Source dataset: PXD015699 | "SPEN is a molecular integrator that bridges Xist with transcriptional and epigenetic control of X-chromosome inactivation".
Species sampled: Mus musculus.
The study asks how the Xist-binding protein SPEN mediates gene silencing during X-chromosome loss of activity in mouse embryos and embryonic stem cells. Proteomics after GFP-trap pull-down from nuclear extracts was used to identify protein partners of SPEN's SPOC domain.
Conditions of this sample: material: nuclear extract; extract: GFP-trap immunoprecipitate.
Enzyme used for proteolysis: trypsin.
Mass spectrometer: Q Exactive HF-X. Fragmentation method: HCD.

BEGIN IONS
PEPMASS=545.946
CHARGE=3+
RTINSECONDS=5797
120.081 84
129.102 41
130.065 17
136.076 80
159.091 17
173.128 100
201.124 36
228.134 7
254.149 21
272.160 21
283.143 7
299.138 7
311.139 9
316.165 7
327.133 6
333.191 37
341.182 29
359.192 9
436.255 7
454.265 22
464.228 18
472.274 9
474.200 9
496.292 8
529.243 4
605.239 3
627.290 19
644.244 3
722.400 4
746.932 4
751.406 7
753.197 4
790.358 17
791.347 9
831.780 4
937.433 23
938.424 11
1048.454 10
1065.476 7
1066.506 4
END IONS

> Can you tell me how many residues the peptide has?
Peptide length = 13 residues.

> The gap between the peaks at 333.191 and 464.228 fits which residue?
gap=131.037; residue=methionine (M); residue mass=131.040

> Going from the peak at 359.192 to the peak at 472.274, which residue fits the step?
Delta = 113.082; match: leucine or isoleucine (L/I) (residue mass 113.084).

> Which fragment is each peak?
333.19 -> y2 +WK | 464.23 -> y3 +M | 627.29 -> y4 +Y | 790.36 -> y5 +Y | 937.43 -> y6 +F | 1065.48 -> y7 +Q | 201.12 -> b2 +SL | 272.16 -> b3 +A | 359.19 -> b4 +S | 472.27 -> b5 +I | 129.10 -> y1-H2O | 316.17 -> y2-NH3 | 1048.45 -> y7-NH3 | 254.15 -> b3-H2O | 341.18 -> b4-H2O | 454.27 -> b5-H2O | 173.13 -> a2 | 228.13 -> int. VQ | 283.14 -> int. FY-CO | 299.14 -> int. YY-CO | 311.14 -> int. FY | 327.13 -> int. YY | 474.20 -> int. FYY | 605.24 -> int. FYYM | 120.08 -> F immonium | 136.08 -> Y immonium | 159.09 -> W immonium

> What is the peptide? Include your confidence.
* SLASIVQFYYMWK: 99%

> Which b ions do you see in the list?
b2, b3, b4 and b5.

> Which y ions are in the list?
y2, y3, y4, y5, y6 and y7.

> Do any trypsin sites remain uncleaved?
No, none.

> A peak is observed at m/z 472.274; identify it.
The peak at m/z 472.274 belongs to b5, i.e. the first 5 residues (SLASI), charge 1+.